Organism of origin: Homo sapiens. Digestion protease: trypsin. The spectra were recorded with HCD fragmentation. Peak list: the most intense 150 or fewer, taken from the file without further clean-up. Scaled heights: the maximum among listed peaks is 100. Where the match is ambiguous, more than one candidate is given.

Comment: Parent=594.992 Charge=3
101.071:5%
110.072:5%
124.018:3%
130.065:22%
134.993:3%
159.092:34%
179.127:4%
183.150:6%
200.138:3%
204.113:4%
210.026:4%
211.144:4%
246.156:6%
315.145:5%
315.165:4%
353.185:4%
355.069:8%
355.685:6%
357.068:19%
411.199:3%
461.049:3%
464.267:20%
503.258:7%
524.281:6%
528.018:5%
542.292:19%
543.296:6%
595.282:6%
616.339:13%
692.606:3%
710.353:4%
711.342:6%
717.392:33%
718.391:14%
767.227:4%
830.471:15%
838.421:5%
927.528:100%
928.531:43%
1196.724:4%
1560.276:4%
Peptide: QVSLNWQPLTLQEAR
Conf.: 99%
Molecular formula: C79H127N23O24; Calculated mass: 1781.9424 Da; Matched intensity: 76%; Measured neutral mass: 1781.954 Da; Residues whose order the peaks leave open: Q1-S3, L4-N5, W6-Q7, Q12-E13, A14-R15
Peak identities:
a1	101.071
immonium W	159.092
int. PL-CO	183.150
a2	200.138
int. PL	211.144
y2	246.156
int. WQ	315.145
b3	315.165
y8^2	464.267
y4	503.258
b5-H2O	524.281
b5	542.292
b5 iso1	543.296
y5	616.339
b6-H2O	710.353
b6-NH3	711.342
y6	717.392
y6 iso1	718.391
y7	830.471
b7-H2O	838.421
y8	927.528
y8 iso1	928.531